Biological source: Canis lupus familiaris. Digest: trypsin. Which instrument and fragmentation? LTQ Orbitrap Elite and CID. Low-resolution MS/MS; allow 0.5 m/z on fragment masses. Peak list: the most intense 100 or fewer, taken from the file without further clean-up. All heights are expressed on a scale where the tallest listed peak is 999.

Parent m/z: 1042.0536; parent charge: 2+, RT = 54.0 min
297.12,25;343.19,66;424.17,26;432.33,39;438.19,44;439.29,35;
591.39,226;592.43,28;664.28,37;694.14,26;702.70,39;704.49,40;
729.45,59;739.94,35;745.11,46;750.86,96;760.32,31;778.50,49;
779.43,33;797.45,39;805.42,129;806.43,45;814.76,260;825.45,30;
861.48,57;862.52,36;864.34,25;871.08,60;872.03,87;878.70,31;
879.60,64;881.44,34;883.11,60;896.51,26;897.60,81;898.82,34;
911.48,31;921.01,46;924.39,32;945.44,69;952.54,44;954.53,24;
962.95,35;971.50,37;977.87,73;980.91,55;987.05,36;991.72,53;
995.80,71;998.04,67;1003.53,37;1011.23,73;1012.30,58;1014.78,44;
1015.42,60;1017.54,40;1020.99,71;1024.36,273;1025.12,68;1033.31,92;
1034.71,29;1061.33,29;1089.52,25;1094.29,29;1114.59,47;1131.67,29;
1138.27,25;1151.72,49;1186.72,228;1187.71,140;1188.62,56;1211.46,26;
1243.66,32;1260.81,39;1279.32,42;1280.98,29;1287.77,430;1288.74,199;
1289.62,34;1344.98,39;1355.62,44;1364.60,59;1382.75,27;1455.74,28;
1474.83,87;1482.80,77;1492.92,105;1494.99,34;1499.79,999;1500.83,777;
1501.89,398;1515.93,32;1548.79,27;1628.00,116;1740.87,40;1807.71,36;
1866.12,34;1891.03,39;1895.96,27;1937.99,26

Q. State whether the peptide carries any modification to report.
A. None to report.

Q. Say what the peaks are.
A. y5 (591.39) | y6 +L (704.49) | y7 +T (805.42) | y8 +F (952.54) | y9 +H (1089.52) | y10 +P (1186.72) | y11 +T (1287.77) | y13 +PD (1499.79) | y13++ (750.86) | y14 +K (1628.00) | y14++ (814.76) | y15 +L (1740.87) | y15++ (871.08) | b3 +ENV (343.19) | b8 (897.60) | b10 +PH (1131.67) | b13 +FTL (1492.92) | y13-NH3 (1482.80) | b4-H2O (438.19) | b7-H2O (778.50) | b8-H2O (879.60) | b10-NH3 (1114.59) | b11-H2O (1260.81) | b13-H2O (1474.83) | b17-H2O (1891.03) | precursor-H2O++ (1033.31) | y5 isotope (592.43) | y7 isotope (806.43) | y10 isotope (1187.71) | y11 isotope (1288.74) | y13 isotope (1500.83)

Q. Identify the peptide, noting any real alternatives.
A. ENVLKPDTPHFTLPFTAR
Confidence: 99%
Close rivals: -

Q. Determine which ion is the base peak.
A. m/z 1499.79 is identified as y13, representing the last 13 residues (PDTPHFTLPFTAR), charge 1+.

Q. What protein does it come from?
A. Galectin (A0A8C0Q161), residues 236 to 253 (not unique: other genes encoding it, 2).

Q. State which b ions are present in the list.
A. b3, b8, b10 and b13.